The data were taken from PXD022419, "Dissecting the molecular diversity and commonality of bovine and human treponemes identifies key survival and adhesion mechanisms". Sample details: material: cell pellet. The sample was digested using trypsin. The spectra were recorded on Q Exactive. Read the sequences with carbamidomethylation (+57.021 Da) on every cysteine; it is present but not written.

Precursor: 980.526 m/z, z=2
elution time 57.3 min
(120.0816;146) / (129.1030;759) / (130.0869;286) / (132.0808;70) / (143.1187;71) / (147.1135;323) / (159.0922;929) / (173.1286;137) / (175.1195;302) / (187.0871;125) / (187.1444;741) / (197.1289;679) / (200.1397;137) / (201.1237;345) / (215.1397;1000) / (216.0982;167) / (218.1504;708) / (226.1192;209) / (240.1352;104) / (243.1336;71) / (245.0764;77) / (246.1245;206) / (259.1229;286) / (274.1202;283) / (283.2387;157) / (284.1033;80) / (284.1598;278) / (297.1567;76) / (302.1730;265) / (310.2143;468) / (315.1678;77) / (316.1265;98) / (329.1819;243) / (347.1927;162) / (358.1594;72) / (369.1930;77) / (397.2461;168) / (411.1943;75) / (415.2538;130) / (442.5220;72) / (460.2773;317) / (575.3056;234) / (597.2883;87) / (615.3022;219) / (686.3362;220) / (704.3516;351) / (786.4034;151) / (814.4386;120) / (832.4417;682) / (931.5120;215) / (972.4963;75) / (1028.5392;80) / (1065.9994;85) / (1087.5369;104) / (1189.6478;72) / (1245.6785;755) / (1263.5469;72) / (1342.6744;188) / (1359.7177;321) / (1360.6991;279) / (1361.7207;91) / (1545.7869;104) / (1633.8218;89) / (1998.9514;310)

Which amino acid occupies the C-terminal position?
Lysine (K)

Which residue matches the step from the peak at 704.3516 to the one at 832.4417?
gap=128.0901; residue=lysine (K); residue mass=128.0950

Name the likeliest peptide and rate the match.
LTLSWNGGSLVKEDLEAK
How sure: near certain
Lower-ranked matches: none

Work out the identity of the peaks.
129.1030: y1-H2O+ | 130.0869: y1-NH3+ | 147.1135: y1+ | 159.0922: Imm-W | 187.1444: a2+ | 197.1289: b2-H2O+ | 200.1397: y2-H2O+ | 201.1237: y2-NH3+ | 215.1397: b2+ | 218.1504: y2+ | 243.1336: internal-LE | 245.0764: internal-ED | 246.1245: internal-SW-CO | 274.1202: internal-SW | 284.1598: internal-TLS-H2O | 302.1730: internal-TLS | 310.2143: b3-H2O+ | 315.1678: internal-GGSL | 316.1265: internal-NGGS | 329.1819: y3-H2O+ | 347.1927: y3+ | 358.1594: internal-EDL | 397.2461: b4-H2O+ | 415.2538: b4+ | 460.2773: y4+ | 575.3056: y5+ | 686.3362: y6-H2O+ | 704.3516: y6+ | 814.4386: y7-H2O+ | 832.4417: y7+ | 931.5120: y8+ | 1245.6785: y12+ | 1342.6744: y13-NH3+ | 1359.7177: y13+ | 1545.7869: y14+

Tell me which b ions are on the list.
b2 and b4.

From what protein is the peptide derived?
Lipoprotein (FUT82_14450, A0AAE6M8L7, Treponema phagedenis), residues 104 to 121.

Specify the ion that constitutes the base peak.
m/z 215.1397: b2+, the first 2 residues (LT), charge 1+.